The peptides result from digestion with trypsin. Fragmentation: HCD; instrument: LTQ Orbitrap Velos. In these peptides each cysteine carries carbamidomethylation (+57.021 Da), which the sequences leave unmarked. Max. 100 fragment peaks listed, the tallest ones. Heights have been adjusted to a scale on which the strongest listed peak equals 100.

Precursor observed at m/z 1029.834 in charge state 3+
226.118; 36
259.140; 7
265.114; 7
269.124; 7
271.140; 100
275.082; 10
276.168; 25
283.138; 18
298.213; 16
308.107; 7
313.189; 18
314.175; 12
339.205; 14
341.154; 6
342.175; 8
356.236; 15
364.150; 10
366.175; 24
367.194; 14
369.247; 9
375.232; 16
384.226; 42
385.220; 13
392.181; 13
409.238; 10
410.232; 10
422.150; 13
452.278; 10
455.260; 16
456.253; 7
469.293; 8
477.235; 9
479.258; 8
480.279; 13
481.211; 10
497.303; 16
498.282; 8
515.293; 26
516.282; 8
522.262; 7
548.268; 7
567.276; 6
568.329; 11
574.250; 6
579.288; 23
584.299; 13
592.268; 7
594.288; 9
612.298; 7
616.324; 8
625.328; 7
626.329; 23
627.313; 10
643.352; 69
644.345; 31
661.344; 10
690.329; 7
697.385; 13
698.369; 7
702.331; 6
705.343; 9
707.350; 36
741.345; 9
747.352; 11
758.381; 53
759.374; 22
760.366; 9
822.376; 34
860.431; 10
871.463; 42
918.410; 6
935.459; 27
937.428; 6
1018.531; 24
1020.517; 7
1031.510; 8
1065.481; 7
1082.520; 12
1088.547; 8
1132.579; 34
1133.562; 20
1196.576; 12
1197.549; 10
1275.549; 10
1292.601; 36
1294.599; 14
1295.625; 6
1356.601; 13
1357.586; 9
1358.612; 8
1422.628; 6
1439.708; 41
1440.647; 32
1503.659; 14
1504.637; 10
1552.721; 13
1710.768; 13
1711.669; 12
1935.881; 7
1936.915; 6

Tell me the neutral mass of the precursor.
The neutral mass is 3086.480 Da, from (m/z − 1.00728) × 3.

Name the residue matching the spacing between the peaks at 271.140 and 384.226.
The difference is 113.086, which corresponds to leucine or isoleucine (L/I), residue mass 113.084.

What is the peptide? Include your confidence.
AQAILAEYLDPQGTLFCNFLDQGM[+15.9949]VTR (confidence 99%)

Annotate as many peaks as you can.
[(276.168, "y2"), (375.232, "y3"), (522.262, "y4"), (579.288, "y5"), (707.350, "y6"), (822.376, "y7"), (935.459, "y8"), (1082.520, "y9"), (1196.576, "y10"), (1356.601, "y11"), (1503.659, "y12"), (271.140, "b3"), (384.226, "b4"), (497.303, "b5"), (697.385, "b7"), (1088.547, "b10"), (259.140, "y2-NH3"), (515.293, "y5-CH4SO"), (643.352, "y6-CH4SO"), (690.329, "y6-NH3"), (758.381, "y7-CH4SO"), (871.463, "y8-CH4SO"), (1018.531, "y9-CH4SO"), (1292.601, "y11-CH4SO"), (367.194, "b4-NH3"), (480.279, "b5-NH3"), (283.138, "internal-PQG"), (298.213, "internal-AIL"), (364.150, "internal-AEY"), (369.247, "internal-AILA"), (392.181, "internal-YLD"), (422.150, "internal-FCN"), (477.235, "internal-LAEY")]

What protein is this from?
Rhodopsin kinase GRK1 (Grk1, Q9WVL4), residues 107 to 133.

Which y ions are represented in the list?
y2, y3, y4, y5, y6, y7, y8, y9, y10, y11 and y12.

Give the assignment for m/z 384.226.
m/z 384.226, ion b4, the first 4 residues (AQAI), charge 1+.

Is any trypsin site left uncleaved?
Missed sites: 0.